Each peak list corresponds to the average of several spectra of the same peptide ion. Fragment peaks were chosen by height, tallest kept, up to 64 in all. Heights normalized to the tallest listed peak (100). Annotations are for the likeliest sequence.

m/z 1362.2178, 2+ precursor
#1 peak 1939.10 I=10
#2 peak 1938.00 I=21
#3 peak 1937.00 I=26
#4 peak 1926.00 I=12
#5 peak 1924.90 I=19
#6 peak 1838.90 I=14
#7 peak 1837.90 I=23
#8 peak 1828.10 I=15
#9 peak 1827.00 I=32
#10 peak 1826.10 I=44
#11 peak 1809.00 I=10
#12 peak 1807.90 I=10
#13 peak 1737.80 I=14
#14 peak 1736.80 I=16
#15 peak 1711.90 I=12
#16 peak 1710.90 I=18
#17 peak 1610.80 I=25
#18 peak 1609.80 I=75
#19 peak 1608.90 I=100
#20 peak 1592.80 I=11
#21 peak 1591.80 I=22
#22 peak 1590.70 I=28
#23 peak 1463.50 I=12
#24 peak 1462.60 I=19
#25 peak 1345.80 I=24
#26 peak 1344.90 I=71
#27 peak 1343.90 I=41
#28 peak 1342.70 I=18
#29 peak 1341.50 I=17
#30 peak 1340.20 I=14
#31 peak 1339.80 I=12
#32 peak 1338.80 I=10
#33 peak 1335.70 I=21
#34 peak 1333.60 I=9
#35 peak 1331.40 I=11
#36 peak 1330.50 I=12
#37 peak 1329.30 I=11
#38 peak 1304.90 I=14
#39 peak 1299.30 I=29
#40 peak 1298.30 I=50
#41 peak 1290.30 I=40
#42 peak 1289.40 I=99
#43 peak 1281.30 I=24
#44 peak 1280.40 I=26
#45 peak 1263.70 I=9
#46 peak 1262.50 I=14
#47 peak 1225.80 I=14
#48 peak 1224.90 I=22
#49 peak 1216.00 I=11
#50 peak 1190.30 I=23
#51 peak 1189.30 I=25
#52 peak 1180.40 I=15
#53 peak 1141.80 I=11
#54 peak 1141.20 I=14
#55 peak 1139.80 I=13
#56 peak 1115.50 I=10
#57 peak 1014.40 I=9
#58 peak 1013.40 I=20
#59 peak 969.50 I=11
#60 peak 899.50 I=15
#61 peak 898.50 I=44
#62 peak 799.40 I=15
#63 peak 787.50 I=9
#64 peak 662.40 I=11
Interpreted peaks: y6 = 662.40; y7 +H = 799.40; y8 +V = 898.50; y9 +D = 1013.40; y10 +K = 1141.80; y14 = 1608.90; y15 +K = 1736.80; y16 +T = 1837.90; y17 +V = 1937.00; y22^2 = 1262.50; b7 = 787.50; b10 +VTK = 1115.50; b15 = 1710.90; b16 +D = 1826.10; b17 +V = 1924.90; b20^2 +HSE = 1139.80; b21^2 +V = 1189.30; b23^2 +AE = 1289.40; b9-H2O = 969.50; b16-H2O = 1807.90; y8 isotope = 899.50; y9 isotope = 1014.40; y14 isotope = 1609.80; b15 isotope = 1711.90; y15 isotope = 1737.80; b16-H2O isotope = 1809.00; b16 isotope = 1827.00; y16 isotope = 1838.90; b17 isotope = 1926.00; y17 isotope = 1938.00
Proposed peptide: LSVLQMDVTKPEQIKDVHSEVAEK
Assignment confidence: high, 99%
Formula: C118H199N31O40S
Share of listed intensity explained: 52%
Backbone bonds with an ion: 13 of 23
Protein: Estradiol 17-beta-dehydrogenase 2 (Hsd17b2, Q62730)
Protein's organism: Rattus norvegicus

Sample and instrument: Species of origin: Rattus norvegicus. Peptides were fragmented with CID. Low-resolution MS/MS; allow 0.5 m/z on fragment masses.